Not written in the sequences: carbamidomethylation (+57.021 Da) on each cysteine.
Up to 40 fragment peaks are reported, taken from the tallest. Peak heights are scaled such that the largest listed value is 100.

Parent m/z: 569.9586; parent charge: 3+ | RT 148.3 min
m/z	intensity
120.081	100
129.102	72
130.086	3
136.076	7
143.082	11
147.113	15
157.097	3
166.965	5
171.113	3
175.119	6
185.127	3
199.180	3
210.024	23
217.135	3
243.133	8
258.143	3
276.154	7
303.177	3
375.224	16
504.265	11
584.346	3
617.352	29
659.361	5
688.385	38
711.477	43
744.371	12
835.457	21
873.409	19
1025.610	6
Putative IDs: {"AALKEACEFALEVEK": "very high, 99%"}
Elemental formula: C75H122N18O25S
Theoretical neutral mass: 1706.8549 Da
Precursor mass error: -0.6 ppm
Explained intensity: 77%
Bonds covered: 10 of 14
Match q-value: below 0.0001
Protein match: GTP pyrophosphokinase (relA, Q88MB8)
Residues: 35-49
Taxon: Pseudomonas putida
Peak assignments: imm(F) at 120.081; y1-H2O at 129.102; y1-NH3 at 130.086; b2 at 143.082; y1 at 147.113; internal AL at 185.127; internal LE at 243.133; y2-H2O at 258.143; y2 at 276.154; y3 at 375.224; y4 at 504.265; b6 at 584.346; y5 at 617.352; y6 at 688.385; b7 at 744.371; y7 at 835.457; b8 at 873.409

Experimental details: Sample: Pseudomonas putida KT2440. The study asks how loss of the tRNA pseudouridine synthases TruA or RluA changes the proteome of Pseudomonas putida, in relation to an elevated mutation frequency. Wild-type, truA deletion and rluA deletion strains were grown in three independent cultures each to mid-log phase and compared by label-free whole-cell proteomics. The sample: strain: PaW85 (KT2440 isogenic); material: whole cells; genotype: rluA deletion; medium: M9 glucose + casamino acids; time: mid-log phase. Proteins were subjected to digestion with trypsin. MS/MS acquired on LTQ Orbitrap XL.